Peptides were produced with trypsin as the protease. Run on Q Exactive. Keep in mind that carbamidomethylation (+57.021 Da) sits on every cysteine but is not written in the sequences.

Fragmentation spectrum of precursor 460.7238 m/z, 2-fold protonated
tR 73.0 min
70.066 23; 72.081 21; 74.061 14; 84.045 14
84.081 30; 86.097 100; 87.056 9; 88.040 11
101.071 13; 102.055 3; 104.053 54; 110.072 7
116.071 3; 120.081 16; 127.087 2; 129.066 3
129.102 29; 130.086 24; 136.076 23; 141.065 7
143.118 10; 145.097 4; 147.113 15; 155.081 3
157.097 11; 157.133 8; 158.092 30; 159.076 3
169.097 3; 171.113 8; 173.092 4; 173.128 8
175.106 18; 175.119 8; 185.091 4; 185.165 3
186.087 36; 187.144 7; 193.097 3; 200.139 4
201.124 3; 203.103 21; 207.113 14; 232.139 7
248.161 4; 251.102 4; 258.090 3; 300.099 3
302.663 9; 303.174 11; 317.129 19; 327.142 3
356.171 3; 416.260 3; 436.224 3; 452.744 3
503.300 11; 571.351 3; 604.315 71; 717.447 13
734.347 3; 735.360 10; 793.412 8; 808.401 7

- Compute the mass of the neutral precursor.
  Applying (m/z − 1.00728) × 2 yields 919.433 Da.

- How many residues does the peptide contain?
  A total of 9 residues.

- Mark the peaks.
  175.119 is y1, 232.139 is y2, 436.224 is y4, 604.315 is y6, 302.663 is y6^2, 735.360 is y7, 186.087 is b2, 317.129 is b3, 300.099 is b3-NH3, 87.056 is a1, 158.092 is a2, 70.066 is imm. P, 104.053 is imm. M, 120.081 is imm. F

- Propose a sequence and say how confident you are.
  NAMPAFGGR [almost certain, 99%]

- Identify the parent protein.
  Cytochrome c-553 (PetJ, B5Y578, Phaeodactylum tricornutum), residues 103 to 111 (shared; other genes: 3).